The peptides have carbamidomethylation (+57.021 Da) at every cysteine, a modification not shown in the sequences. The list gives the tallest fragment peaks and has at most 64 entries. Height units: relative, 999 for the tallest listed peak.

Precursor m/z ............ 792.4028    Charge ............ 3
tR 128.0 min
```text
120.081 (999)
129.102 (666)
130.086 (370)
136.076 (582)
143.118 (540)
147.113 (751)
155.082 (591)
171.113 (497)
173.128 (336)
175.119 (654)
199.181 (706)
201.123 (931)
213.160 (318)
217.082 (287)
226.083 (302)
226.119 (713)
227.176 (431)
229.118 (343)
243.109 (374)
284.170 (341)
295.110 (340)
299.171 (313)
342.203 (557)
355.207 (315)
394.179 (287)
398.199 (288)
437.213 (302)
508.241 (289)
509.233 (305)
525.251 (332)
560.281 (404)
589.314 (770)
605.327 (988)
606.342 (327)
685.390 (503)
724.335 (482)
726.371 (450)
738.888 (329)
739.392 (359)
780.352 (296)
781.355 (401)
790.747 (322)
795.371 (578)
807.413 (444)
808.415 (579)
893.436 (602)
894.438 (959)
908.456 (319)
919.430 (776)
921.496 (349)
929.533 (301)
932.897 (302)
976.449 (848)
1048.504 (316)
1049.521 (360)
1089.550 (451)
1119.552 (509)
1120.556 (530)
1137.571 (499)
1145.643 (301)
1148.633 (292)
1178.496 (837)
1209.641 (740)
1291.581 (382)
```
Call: QNSLTQFM[+15.9949]SIPSSVIHPAM[+15.9949]VR
Estimated confidence: 90%
Also possible: none found
Mods: oxidation on M8 and oxidation on M19
Monoisotopic mass: 2374.1773 Da
Precursor error: +3.9 ppm
Backbone bonds with an ion: 5 of 20
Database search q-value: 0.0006
Residues whose order the peaks leave open: Q1-N2, S3-I10, P11-I15, P17-V20
Fragment ions: 175.119 -> y1, 589.314 -> y5, 726.371 -> y6, 1209.641 -> y11, 605.327 -> y11++, 243.109 -> b2, 921.496 -> y8-NH3, 1145.643 -> y11-CH4SO, 226.083 -> b2-NH3, 120.081 -> imm(F)

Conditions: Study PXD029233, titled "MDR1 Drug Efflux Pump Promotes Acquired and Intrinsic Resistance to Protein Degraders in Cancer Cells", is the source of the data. The sample was taken from Homo sapiens. The sample: strain: SUM159; material: cancer cells; resistance: MZ1-resistant; extract: total proteome. Cleavage enzyme: trypsin. How were the ions fragmented? By HCD.